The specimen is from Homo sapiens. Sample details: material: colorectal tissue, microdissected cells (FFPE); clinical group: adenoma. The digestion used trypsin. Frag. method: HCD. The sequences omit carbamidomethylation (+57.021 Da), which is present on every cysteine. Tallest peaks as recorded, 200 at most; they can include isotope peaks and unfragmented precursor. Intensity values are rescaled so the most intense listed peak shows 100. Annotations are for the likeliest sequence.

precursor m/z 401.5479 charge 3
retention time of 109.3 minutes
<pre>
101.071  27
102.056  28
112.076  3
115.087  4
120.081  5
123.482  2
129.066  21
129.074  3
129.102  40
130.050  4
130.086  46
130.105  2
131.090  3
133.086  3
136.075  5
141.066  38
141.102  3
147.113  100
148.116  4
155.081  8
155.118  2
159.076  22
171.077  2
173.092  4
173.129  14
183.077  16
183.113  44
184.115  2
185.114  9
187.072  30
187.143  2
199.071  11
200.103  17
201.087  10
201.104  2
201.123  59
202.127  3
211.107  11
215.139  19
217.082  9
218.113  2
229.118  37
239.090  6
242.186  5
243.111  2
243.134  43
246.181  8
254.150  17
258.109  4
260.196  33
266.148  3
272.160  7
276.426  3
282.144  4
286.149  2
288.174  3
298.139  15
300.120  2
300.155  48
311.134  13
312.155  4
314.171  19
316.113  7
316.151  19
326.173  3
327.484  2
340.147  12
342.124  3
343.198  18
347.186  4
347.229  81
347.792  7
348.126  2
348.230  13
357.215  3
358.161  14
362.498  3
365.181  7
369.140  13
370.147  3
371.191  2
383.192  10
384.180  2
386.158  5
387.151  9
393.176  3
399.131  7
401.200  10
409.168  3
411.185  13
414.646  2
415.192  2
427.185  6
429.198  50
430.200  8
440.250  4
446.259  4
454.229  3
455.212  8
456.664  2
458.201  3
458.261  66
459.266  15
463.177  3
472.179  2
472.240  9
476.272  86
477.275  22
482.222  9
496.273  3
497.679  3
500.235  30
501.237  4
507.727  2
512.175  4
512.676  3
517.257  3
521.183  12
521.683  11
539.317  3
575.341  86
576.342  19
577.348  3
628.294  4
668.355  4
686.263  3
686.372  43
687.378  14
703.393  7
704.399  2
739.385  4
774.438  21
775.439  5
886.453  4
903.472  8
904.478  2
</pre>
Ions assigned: y1 (147.113); y2 (260.196); y3 (347.229); y4 (476.272); y5 (575.341); y5++ (288.174); y6 (703.393); y7 (774.438); y8 (903.472); b2 (187.072); b3 (300.155); b4 (429.198); b5 (500.235); b6 (628.294); y1-H2O (129.102); y1-NH3 (130.086); y2-H2O (242.186); y4-H2O (458.261); y6-NH3 (686.372); y6-H2O++ (343.198); y8-NH3 (886.453); b3-H2O (282.144); b4-H2O (411.185); b5-H2O (482.222); a2 (159.076); a3 (272.160); a4 (401.200); a5 (472.240); EA-CO internal (173.092); SL-CO internal (173.129); EA-H2O internal (183.077); SL-H2O internal (183.113); ES-H2O internal (199.071); AQ internal (200.103); EA internal (201.087); SL internal (201.123); LE-CO internal (215.139); ES internal (217.082); DL internal (229.118); LE internal (243.134); VES-H2O internal (298.139); LEA internal (314.171); VES internal (316.151); DLE internal (358.161); Q immonium (101.071); E immonium (102.056); y1-H2O 13C (130.105); y1-NH3 13C (131.090); y1 13C (148.116); SL-H2O internal 13C (184.115); AQ internal 13C (201.104); SL internal 13C (202.127); y3 13C (348.230); b4 13C (430.200); y4-H2O 13C (459.266); y4 13C (477.275); b5 13C (501.237); y5 13C (576.342); y5 13C2 (577.348); y6-NH3 13C (687.378); y6 13C (704.399); y7 13C (775.439); y8 13C (904.478)
Match: ADLEAQVESLK [90%]
Monoisotopic mass: 1201.6190 Da | Bonds covered: 9 of 10 | Measured neutral mass: 1201.622 Da | Order not fixed by the main ion series: A1-D2